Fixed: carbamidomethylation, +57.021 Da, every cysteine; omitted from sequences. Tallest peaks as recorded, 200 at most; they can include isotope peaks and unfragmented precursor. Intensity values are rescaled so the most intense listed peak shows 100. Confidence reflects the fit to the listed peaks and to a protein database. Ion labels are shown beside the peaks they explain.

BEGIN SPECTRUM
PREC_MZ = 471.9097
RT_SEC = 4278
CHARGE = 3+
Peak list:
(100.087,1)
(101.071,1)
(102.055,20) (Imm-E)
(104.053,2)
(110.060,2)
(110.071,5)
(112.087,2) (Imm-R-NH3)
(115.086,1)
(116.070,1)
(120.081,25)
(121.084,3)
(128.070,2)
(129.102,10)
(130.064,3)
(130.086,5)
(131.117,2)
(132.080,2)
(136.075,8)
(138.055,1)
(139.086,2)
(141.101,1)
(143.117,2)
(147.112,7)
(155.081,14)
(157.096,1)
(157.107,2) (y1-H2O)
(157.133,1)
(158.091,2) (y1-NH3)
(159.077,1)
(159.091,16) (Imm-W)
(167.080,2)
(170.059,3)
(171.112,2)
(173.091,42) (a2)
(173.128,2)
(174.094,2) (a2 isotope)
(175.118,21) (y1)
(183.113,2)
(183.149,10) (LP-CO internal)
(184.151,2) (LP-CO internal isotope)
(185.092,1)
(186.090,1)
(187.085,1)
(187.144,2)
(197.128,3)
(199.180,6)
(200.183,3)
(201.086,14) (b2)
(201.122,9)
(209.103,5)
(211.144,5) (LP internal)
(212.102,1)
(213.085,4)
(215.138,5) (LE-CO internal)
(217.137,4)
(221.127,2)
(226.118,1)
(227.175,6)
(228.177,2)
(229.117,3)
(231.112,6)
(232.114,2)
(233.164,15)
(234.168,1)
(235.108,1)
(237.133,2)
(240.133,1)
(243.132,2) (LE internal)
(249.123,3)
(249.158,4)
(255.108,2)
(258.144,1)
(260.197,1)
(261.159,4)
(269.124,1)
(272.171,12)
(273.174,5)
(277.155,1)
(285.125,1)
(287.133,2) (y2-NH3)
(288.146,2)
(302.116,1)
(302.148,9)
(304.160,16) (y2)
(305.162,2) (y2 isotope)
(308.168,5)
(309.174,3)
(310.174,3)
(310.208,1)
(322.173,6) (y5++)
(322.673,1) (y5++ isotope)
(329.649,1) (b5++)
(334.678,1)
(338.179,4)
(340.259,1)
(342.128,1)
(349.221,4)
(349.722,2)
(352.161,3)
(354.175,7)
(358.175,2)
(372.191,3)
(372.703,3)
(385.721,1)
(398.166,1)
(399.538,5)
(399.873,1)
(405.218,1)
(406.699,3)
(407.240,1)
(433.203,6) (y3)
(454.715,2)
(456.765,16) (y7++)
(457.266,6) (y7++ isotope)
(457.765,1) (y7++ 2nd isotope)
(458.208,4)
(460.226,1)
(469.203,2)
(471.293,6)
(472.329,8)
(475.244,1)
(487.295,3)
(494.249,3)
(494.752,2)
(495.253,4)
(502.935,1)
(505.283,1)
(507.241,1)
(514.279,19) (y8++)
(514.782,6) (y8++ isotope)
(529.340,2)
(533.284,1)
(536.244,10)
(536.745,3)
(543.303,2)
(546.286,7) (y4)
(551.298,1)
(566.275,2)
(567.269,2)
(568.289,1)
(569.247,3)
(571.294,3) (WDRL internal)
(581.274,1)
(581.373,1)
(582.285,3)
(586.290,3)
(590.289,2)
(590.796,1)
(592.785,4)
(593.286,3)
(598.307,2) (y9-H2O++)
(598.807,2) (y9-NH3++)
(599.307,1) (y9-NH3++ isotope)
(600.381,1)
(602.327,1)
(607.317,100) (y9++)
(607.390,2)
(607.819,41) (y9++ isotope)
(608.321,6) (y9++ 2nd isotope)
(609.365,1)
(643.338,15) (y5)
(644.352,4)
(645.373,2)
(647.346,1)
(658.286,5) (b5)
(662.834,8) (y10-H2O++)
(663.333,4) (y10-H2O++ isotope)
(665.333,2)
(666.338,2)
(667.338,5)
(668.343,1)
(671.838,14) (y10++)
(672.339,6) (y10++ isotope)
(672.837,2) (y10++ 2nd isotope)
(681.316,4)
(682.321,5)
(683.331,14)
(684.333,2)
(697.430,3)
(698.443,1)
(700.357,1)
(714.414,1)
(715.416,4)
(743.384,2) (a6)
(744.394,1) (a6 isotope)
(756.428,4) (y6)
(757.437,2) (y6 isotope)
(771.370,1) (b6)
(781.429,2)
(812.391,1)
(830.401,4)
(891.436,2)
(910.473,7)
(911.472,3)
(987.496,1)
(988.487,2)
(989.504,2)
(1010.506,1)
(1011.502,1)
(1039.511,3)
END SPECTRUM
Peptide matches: {"AEWDRLPLEER": "99%"}
Mods: none | Calculated monoisotopic mass: 1412.7048 Da | Precursor error: +1.7 ppm | Intensity explained: 49% | Cleavages seen: 10 of 10 | Neutral mass: 1412.707 Da | Order taken from the database: none

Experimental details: Origin (species): Marchantia polymorpha. The proteins underwent trypsin digestion. Instrument = Q Exactive Plus; fragmentation = HCD.